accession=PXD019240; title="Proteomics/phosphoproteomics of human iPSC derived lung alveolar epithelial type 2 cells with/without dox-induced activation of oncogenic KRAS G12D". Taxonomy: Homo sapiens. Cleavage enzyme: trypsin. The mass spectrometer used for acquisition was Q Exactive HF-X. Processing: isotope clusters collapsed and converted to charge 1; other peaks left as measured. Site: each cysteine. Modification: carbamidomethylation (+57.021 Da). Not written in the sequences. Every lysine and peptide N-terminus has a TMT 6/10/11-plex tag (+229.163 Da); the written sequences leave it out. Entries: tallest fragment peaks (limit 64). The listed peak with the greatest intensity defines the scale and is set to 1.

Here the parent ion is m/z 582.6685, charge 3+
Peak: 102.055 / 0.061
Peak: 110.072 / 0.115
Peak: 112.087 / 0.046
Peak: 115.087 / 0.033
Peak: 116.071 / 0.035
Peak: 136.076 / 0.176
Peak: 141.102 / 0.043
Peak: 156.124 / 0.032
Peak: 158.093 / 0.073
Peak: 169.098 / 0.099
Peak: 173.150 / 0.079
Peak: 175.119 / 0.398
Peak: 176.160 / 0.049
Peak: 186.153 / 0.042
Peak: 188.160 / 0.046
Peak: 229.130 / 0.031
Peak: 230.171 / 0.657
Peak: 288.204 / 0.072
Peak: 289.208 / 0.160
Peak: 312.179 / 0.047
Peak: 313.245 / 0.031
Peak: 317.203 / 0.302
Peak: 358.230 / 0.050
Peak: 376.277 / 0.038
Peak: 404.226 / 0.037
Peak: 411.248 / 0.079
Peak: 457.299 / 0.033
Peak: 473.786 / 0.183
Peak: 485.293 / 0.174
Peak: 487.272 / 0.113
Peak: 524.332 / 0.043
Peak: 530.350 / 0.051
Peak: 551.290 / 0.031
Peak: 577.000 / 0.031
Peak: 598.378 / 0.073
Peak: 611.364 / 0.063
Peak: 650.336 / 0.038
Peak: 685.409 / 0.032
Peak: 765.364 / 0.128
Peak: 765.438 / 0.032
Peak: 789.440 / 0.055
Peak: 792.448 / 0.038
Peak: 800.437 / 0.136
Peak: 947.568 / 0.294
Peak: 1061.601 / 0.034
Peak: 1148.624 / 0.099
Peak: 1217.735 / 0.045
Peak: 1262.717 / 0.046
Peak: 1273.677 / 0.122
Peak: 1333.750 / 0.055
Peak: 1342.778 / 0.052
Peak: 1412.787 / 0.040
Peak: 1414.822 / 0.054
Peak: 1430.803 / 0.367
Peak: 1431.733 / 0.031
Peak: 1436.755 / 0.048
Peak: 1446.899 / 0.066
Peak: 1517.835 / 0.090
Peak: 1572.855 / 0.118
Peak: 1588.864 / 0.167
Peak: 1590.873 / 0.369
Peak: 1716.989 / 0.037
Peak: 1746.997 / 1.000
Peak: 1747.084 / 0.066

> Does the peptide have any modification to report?
No, there is none to report.

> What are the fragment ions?
y1+ at 175.119; y4+ at 404.226; y7++ at 473.786; y8+ at 1061.601; y9+ at 1148.624; b1+ at 317.203; b3+ at 485.293; b4+ at 598.378; b5+ at 685.409; b6+ at 800.437; b9+ at 1342.778; y1-NH3+ at 158.093; y2-NH3+ at 229.130; a1+ at 289.208; a3+ at 457.299; parent-NH3+++ at 577.000; imm R-NH3 at 112.087; tag ion at 230.171

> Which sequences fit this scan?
{"SPALSDANKASAR": "99%"}

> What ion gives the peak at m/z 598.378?
The ion observed at m/z 598.378 is b4+. It represents the first 4 residues (SPAL), charge 1+.